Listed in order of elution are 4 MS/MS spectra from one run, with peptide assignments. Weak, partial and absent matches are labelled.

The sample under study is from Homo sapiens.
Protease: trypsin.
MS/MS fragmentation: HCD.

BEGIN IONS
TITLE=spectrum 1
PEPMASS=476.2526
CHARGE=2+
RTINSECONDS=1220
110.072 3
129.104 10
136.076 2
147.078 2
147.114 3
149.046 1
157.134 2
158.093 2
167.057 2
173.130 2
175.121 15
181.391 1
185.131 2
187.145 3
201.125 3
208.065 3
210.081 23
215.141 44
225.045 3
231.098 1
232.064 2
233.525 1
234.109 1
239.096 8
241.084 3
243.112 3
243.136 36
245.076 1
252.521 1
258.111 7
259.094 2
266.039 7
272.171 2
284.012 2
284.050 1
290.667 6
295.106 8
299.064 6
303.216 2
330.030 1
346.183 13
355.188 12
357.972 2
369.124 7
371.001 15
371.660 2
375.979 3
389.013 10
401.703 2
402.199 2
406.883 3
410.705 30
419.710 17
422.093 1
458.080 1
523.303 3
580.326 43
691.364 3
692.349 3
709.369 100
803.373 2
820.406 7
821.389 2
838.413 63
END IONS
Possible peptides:
1) IEEGGYKR | confident, 99%
Elemental formula: C41H66N12O14; Calculated monoisotopic mass: 950.4821 Da; Mass error: +8.9 ppm; Protein match: NAD-capped RNA hydrolase NUDT12 (NUDT12, Q9BQG2)
Annotated peaks: 175.121 y1, 303.216 y2, 523.303 y4, 580.326 y5, 290.667 y5^2+, 709.369 y6, 355.188 y6^2+, 838.413 y7, 419.710 y7^2+, 243.136 b2, 158.093 y1-NH3, 691.364 y6-H2O, 692.349 y6-NH3, 346.183 y6-H2O^2+, 820.406 y7-H2O, 821.389 y7-NH3, 410.705 y7-H2O^2+, 215.141 a2, 231.098 int EE-CO, 241.084 int EE-H2O, 259.094 int EE, 136.076 immonium Y

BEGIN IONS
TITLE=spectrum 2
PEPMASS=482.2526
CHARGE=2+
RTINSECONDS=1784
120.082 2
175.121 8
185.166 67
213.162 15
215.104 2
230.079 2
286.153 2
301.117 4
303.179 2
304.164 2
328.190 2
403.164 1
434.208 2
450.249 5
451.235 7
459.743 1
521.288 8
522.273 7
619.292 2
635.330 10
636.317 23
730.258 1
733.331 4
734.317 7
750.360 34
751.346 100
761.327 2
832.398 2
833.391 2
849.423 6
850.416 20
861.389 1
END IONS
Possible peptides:
1) LVDNAFQ(deam)R | likely, 80%
2) LVDN(deam)AFQR | unlikely, 15%
Protein match: Keratocan (KERA, O60938)
Annotated peaks under the best match: 175.121 y1, 304.164 y2, 451.235 y3, 522.273 y4, 636.317 y5, 751.346 y6, 850.416 y7, 213.162 b2, 328.190 b3, 286.153 y2-H2O, 434.208 y3-NH3, 619.292 y5-NH3, 733.331 y6-H2O, 734.317 y6-NH3, 832.398 y7-H2O, 833.391 y7-NH3, 185.166 a2, 215.104 int VD, 230.079 int DN, 301.117 int DNA, 120.082 immonium F

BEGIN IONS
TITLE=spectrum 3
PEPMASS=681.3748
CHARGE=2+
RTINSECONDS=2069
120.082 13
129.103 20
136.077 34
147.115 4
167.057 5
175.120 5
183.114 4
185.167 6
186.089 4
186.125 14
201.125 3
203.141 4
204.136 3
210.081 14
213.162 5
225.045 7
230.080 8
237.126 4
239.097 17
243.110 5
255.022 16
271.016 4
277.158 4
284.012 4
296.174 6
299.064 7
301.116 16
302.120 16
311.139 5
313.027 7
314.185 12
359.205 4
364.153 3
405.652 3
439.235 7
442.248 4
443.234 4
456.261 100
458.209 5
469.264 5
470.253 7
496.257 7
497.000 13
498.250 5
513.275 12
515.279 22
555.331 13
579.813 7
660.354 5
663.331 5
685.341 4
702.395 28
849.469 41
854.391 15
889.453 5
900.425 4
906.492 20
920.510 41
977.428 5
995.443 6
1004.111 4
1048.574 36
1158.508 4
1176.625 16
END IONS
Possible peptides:
1) GKQQAFFVPPSR | confident, 99%
Elemental formula: C63H96N18O16; Calculated monoisotopic mass: 1360.7252 Da; Mass error: +7.2 ppm; Protein match: NAD-capped RNA hydrolase NUDT12 (NUDT12, Q9BQG2)
Annotated peaks: 175.120 y1, 359.205 y3, 456.261 y4, 555.331 y5, 702.395 y6, 849.469 y7, 920.510 y8, 1048.574 y9, 1176.625 y10, 186.125 b2, 314.185 b3, 442.248 b4, 660.354 b6, 906.492 b8, 439.235 y4-NH3, 579.813 y10-H2O^2+, 296.174 b3-H2O, 496.257 b5-NH3, 120.082 immonium F

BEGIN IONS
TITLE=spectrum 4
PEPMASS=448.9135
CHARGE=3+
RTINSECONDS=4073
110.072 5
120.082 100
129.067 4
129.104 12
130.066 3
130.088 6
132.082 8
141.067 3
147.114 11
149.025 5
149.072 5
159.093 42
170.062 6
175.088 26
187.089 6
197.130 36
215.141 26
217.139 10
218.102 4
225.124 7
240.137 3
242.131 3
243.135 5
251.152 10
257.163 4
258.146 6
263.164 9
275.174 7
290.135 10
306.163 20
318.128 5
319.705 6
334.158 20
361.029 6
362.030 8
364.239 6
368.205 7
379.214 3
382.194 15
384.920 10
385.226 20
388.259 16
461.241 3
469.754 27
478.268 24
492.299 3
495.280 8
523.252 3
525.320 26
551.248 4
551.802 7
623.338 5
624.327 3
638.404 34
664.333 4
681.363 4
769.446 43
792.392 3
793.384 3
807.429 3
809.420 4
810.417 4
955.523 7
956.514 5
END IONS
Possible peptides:
1) ELFWMLHLQK | confident, 99%
Elemental formula: C65H97N15O14S; Calculated monoisotopic mass: 1343.7060 Da; Mass error: +9.4 ppm; Protein match: Izumo sperm-egg fusion protein 1 (IZUMO1, Q8IYV9)
Annotated peaks: 147.114 y1, 275.174 y2, 388.259 y3, 525.320 y4, 263.164 y4^2+, 638.404 y5, 319.705 y5^2+, 769.446 y6, 385.226 y6^2+, 955.523 y7, 478.268 y7^2+, 551.802 y8^2+, 368.205 y8^3+, 243.135 b2, 129.104 y1-H2O, 130.088 y1-NH3, 257.163 y2-H2O, 258.146 y2-NH3, 469.754 y7-NH3^2+, 225.124 b2-H2O, 215.141 a2, 251.152 int LH, 290.135 int WM-CO, 306.163 int FW-CO, 318.128 int WM, 334.158 int FW, 364.239 int LHL, 379.214 int HLQ, 382.194 int MLH, 492.299 int LHLQ, 495.280 int MLHL, 110.072 immonium H, 120.082 immonium F, 159.093 immonium W